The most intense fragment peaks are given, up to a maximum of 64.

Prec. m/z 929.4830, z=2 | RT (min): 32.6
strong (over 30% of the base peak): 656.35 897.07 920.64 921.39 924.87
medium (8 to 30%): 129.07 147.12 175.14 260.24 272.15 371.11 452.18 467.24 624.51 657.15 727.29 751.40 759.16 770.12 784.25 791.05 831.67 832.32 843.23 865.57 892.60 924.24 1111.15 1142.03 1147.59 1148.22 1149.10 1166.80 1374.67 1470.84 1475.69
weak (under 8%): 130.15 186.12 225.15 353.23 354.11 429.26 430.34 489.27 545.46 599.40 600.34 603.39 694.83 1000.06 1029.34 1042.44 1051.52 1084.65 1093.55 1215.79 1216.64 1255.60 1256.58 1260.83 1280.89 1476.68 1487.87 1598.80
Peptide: QGANINEIRQMSGAQIK (prob. 99%)
Error: -0.7 ppm
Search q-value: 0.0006
Protein match: Poly(rC)-binding protein 1 (Pcbp1, P60335)
Protein positions: 298-314
Protein's organism: Mus musculus
Neutral mass: 1856.951 Da
Residues whose order the peaks leave open: A3-N4, I8-M11, S12-Q15
Peak labels:
y1 147.12
y2 260.24
y6 603.39
y11 1260.83
y12 1374.67
y13 1487.87
y16(2+) 865.57
b2 186.12
b4 371.11
b7 727.29
b11 1255.60
b15 1598.80
y1-H2O 129.07
b4-H2O 353.23
b4-NH3 354.11
b5-NH3 467.24
b14 or y13-NH3 1470.84
parent-H2O(2+) 920.64

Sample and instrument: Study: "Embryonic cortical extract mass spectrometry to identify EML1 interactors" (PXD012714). Sample species: Mus musculus. Experimental condition: strain: Swiss; material: embryonic cerebral cortex lysate; time: embryonic day 13.5; extract: Strep-Tactin pull-down, on-bead tryptic digest. Protein cleavage by trypsin. For these measurements the instrument was Orbitrap Fusion and fragmentation was done by HCD. MS2 resolution: low (0.5 m/z tolerance).